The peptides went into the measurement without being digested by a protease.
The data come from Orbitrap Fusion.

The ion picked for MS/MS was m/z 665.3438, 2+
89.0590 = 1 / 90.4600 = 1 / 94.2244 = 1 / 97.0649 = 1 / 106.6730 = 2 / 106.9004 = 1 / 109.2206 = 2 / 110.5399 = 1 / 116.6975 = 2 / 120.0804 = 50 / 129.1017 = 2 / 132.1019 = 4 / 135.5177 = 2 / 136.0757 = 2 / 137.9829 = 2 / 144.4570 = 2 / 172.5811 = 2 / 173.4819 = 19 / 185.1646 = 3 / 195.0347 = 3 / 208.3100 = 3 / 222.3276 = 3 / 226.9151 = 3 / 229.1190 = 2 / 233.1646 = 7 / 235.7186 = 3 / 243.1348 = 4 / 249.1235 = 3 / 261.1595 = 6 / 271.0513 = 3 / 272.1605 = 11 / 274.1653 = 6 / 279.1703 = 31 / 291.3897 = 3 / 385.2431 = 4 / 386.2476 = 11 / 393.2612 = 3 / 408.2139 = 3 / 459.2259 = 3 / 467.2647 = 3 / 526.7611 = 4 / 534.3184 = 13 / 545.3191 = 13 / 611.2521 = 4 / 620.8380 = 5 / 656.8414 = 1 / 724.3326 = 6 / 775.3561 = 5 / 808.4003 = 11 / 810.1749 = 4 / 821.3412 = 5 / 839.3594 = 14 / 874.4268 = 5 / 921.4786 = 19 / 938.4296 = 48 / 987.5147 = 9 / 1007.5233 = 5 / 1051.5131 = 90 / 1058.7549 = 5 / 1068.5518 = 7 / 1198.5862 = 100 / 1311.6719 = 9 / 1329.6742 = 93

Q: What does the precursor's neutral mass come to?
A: Neutral mass = 2 × (m/z − 1.00728) = 1328.673 Da.

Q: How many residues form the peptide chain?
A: Peptide length = 11 residues.

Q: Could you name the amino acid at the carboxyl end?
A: Leucine or isoleucine (L/I).

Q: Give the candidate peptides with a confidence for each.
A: KM[+15.9949]YGDLDVLFL
Confidence: 99%
Alternative assignments: none in contention

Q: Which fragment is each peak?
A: 120.0804 imm F, 132.1019 y1, 136.0757 imm Y, 229.1190 internal-DL, 261.1595 y2-H2O, 279.1703 y2, 611.2521 b5, 724.3326 b6, 839.3594 b7, 874.4268 b8-CH4SO, 938.4296 b8, 987.5147 b9-CH4SO, 1051.5131 b9, 1198.5862 b10, 1329.6742 precursor

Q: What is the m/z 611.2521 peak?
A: That peak, m/z 611.2521, is b5: the first 5 residues (KMYGD), charge 1+.

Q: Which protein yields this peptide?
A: Putative E3 ubiquitin-protein ligase UBR7 (UBR7, Q8N806), residues 321 to 331.

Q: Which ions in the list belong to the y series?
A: y1 and y2.